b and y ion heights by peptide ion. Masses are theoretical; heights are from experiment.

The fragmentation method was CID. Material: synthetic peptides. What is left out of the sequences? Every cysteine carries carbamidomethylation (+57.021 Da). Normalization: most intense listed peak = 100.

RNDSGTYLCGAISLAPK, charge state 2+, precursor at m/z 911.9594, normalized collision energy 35
315.2027 14 y3
386.1783 16 b3
428.2867 6 y4
454.2170 5 b8++
458.7497 3 y9++
473.2103 4 b4
515.3188 9 y5
530.2318 5 b5
534.2324 4 b9++
562.7431 4 b10++
596.8234 43 y11++
598.2617 21 b11++
628.4028 18 y6
631.2794 6 b6
647.3472 8 y12++
654.8037 8 b12++
675.8579 4 y13++
698.3197 23 b13++
699.4399 13 y7
719.3740 5 y14++
754.8618 5 b14++
756.4614 13 y8
776.8875 10 y15++
790.3803 12 b15++
794.3428 16 b7
833.9089 10 y16++
838.9067 35 b16++
916.4921 3 y9
1029.5762 5 y10
1067.4575 12 b9
1124.4789 8 b10
1192.6394 3 y11
1195.5160 35 b11
1293.6871 4 y12
1308.6001 17 b12
1350.7086 3 y13
1395.6321 12 b13
1437.7406 26 y14
1508.7162 21 b14
1552.7676 9 y15
1579.7533 100 b15
1666.8105 3 y16
1676.8060 4 b16

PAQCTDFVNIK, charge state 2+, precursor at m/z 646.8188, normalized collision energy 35
260.1969 24 y2
297.1557 15 b3
368.2054 6 y6++
374.2398 65 y3
418.7292 11 y7++
457.1864 56 b4
473.3082 50 y4
498.7446 10 y8++
558.2341 19 b5
562.7739 4 y9++
598.2924 45 y10++
620.3766 100 y5
673.2610 43 b6
735.4036 70 y6
820.3294 28 b7
836.4512 8 y7
919.3978 36 b8
1033.4408 41 b9
1124.5405 2 y9
1146.5248 33 b10

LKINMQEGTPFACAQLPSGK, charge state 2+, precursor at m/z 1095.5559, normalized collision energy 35
355.2704 1 b3
388.2191 36 y4
469.3133 3 b4
501.3031 13 y5
588.2975 1 y11++
600.3538 3 b5
629.3617 4 y6
630.3263 1 b11++
665.8448 2 b12++
700.3988 11 y7
728.4124 5 b6
745.8602 4 b13++
781.3787 3 b14++
795.8827 2 y15++
845.4080 3 b15++
857.4550 19 b7
860.4294 18 y8
861.4029 9 y16++
901.9500 3 b16++
914.4764 8 b8
918.4244 2 y17++
931.4666 17 y9
950.4764 2 b17++
974.9664 3 y18++
993.9924 2 b18++
1015.5241 52 b9
1022.5032 7 b19++
1039.0139 4 y19++
1078.5350 44 y10
1112.5769 1 b10
1175.5878 100 y11
1259.6453 9 b11
1276.6354 11 y12
1330.6824 9 b12
1333.6569 39 y13
1462.6995 24 y14
1490.7130 21 b13
1561.7501 9 b14
1590.7581 7 y15
1689.8087 13 b15
1721.7986 4 y16
1802.8928 51 b16
1835.8414 6 y17
1948.9255 2 y18

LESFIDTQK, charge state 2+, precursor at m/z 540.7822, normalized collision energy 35
243.1339 35 b2
330.1660 7 b3
376.2191 9 y3
419.7189 3 y7++
477.2344 4 b4
484.2402 2 y8++
491.2460 17 y4
590.3184 4 b5
604.3301 16 y5
705.3454 5 b6
751.3985 12 y6
838.4305 100 y7
934.4517 3 b8
967.4731 4 y8

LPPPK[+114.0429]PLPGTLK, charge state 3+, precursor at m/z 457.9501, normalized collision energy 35
211.1441 16 b2
258.1630 11 y5++
308.1969 3 b3
324.1974 49 b5++
363.2314 16 y7++
372.7238 9 b6++
405.2496 3 b4
418.2660 3 y4
429.2658 80 b7++
477.7922 2 b8++
484.3004 2 y8++
515.3188 50 y5
532.8268 5 y9++
581.3531 100 y10++
613.3688 1 b11++
628.4028 3 y6
629.8795 12 y11++
647.3875 15 b5
725.4556 32 y7
744.4403 1 b6
857.5244 3 b7

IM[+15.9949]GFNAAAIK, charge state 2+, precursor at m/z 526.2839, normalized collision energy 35
260.1969 4 y2
261.1267 14 b2
318.1482 2 b3
331.2340 3 y3
402.2711 3 y4
465.2166 2 b4
469.7419 33 y9++
473.3082 3 y5
579.2595 2 b5
587.3511 6 y6
650.2966 1 b6
721.3338 2 b7
734.4196 5 y7
791.4410 100 y8
792.3709 39 b8
905.4550 6 b9
938.4764 7 y9

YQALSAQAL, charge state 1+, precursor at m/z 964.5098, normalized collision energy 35
292.1292 2 b2
363.1663 5 b3
402.2347 1 y4
476.2504 6 b4
489.2667 8 y5
563.2824 8 b5
602.3508 8 y6
634.3195 29 b6
673.3879 15 y7
762.3781 46 b7
833.4152 100 b8

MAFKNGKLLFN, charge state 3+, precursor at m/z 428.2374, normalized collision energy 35
133.0608 7 y1
203.0849 9 b2
280.1292 9 y2
296.6492 1 b5++
350.1533 10 b3
389.2074 2 b7++
393.2133 6 y3
403.2320 1 y7++
445.7495 1 b8++
478.2483 1 b4
502.2915 11 b9++
540.8137 77 y9++
575.8257 100 b10++
634.3923 3 y5
691.4138 3 y6

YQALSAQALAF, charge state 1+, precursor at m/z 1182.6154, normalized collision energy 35
476.2504 1 b4
549.3031 2 y5
620.3402 2 y6
634.3195 4 b6
707.3723 2 y7
762.3781 7 b7
820.4564 2 y8
833.4152 25 b8
891.4935 2 y9
946.4993 56 b9
1017.5364 100 b10
1019.5520 2 y10

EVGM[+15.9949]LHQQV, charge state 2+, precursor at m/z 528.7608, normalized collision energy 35
229.1183 9 b2
246.1448 4 y2
374.2034 7 y3
386.1945 3 y6++
406.1920 29 b7++
414.7053 74 y7++
433.1751 2 b4
464.2395 3 y8++
470.2213 25 b8++
511.2623 100 y4
546.2592 1 b5
624.3464 24 y5
683.3181 3 b6
771.3818 2 y6
811.3767 5 b7
828.4033 28 y7
939.4353 1 b8

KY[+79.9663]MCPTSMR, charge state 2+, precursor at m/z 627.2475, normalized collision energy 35
306.1594 5 y2
332.1052 1 b4++
372.1319 17 b2
376.1649 1 y6++
393.1915 10 y3
441.6852 2 y7++
494.2391 7 y4
503.1724 9 b3
540.1917 7 b8++
563.2000 6 y8++
591.2919 100 y5
663.2030 22 b4
751.3226 31 y6
760.2558 2 b5
861.3035 6 b6
882.3630 62 y7
948.3355 3 b7
1079.3760 8 b8
1125.3927 50 y8

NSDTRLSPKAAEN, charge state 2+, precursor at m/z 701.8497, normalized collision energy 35
315.1663 4 y6++
317.1092 1 b3
333.1405 4 y3
404.1776 2 y4
418.1569 6 b4
500.2645 4 b9++
532.2725 3 y5
535.7831 38 b10++
543.7988 96 y10++
571.3016 24 b11++
574.2579 15 b5
601.3122 9 y11++
629.3253 35 y6
635.8229 70 b12++
644.8282 19 y12++
687.3420 22 b6
716.3574 3 y7
774.3741 100 b7
829.4414 1 y8
871.4268 3 b8
999.5218 37 b9
1070.5588 15 b10
1086.5902 2 y10
1141.5961 5 b11